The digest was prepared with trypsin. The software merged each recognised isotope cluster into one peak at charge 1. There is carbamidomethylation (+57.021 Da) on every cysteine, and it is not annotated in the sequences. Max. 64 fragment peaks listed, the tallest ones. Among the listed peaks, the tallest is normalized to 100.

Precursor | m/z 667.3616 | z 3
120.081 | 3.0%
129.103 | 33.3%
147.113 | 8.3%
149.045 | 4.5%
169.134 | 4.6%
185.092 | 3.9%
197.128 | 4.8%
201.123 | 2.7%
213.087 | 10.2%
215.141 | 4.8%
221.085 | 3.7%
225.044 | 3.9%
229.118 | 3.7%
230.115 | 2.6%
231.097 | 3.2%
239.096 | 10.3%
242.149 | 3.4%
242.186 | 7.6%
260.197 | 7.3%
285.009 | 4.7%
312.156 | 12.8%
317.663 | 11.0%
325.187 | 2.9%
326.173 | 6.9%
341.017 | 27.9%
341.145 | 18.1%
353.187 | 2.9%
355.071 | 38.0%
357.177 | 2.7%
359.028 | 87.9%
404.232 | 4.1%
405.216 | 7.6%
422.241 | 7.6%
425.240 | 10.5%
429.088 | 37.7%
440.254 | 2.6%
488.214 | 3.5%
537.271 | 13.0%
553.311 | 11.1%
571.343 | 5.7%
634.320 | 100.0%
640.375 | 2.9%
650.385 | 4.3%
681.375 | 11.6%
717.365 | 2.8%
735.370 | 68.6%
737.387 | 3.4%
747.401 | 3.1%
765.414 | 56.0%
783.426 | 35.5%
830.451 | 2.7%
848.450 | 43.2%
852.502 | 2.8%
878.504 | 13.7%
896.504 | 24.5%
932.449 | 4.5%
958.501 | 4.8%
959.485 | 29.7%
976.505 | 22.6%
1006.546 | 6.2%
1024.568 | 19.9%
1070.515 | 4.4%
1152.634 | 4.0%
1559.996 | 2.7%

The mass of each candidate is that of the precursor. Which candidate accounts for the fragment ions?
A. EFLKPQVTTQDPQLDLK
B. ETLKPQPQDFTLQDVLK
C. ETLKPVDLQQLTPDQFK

Choice C, ETLKPVDLQQLTPDQFK. The b and y ion matches total 2 for A, 3 for B and 13 for C.

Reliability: almost certain, 99%
Fragment matches: 147.11 is y1, 422.24 is y3, 537.27 is y4, 634.32 is y5, 317.66 is y5²⁺, 735.37 is y6, 848.45 is y7, 976.51 is y8, 231.10 is b2, 783.43 is b7, 896.50 is b8, 1024.57 is b9, 1152.63 is b10, 129.10 is y1-H2O, 404.23 is y3-H2O, 405.22 is y3-NH3, 717.37 is y6-H2O, 830.45 is y7-H2O, 958.50 is y8-H2O, 959.49 is y8-NH3, 213.09 is b2-H2O, 326.17 is b3-H2O, 650.39 is b6-H2O, 765.41 is b7-H2O, 878.50 is b8-H2O, 1006.55 is b9-H2O, 169.13 is int PV-CO, 197.13 is int PV, 201.12 is int DL-CO, 215.14 is int TL, 229.12 is int DL, 242.15 is int LQ, 242.19 is int LK, 312.16 is int PVD, 341.15 is int PDQ, 357.18 is int DLQ, 425.24 is int PVDL, 440.25 is int KPVD, 488.21 is int PDQF, 120.08 is immonium F